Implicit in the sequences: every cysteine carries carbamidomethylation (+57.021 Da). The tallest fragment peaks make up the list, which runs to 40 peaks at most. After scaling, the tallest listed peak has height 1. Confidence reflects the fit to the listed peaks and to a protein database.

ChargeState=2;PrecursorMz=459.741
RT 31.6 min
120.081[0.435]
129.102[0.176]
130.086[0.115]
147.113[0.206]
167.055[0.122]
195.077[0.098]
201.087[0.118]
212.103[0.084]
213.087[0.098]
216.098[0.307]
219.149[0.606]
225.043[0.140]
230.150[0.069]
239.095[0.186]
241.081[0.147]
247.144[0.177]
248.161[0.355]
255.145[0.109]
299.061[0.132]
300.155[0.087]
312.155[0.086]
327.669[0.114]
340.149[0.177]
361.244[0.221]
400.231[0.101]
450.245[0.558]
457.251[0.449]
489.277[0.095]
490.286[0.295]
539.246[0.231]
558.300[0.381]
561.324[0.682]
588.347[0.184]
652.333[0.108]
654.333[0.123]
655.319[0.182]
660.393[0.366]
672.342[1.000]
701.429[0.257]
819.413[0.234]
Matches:
  Q(deam)EVAEITK [good, 95%]
Modifications: deamidation on Q1
Monoisotopic mass: 917.4706 Da
Protein: Telethonin (TCAP, O15273)
Protein's organism: Homo sapiens
Residues whose order the peaks leave open: Q1-E2
Assignments: y5 (561.324), y6 (660.393), y2 (248.161), y4 (490.286), y3 (361.244), y1 (147.113), b3-H2O (340.149), y1-H2O (129.102), b2-H2O (241.081), y1-NH3 (130.086), internal EVA (300.155), y2-H2O (230.150)

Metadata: Derived from Homo sapiens. The peptides come from proteins digested with trypsin. Frag. method: HCD.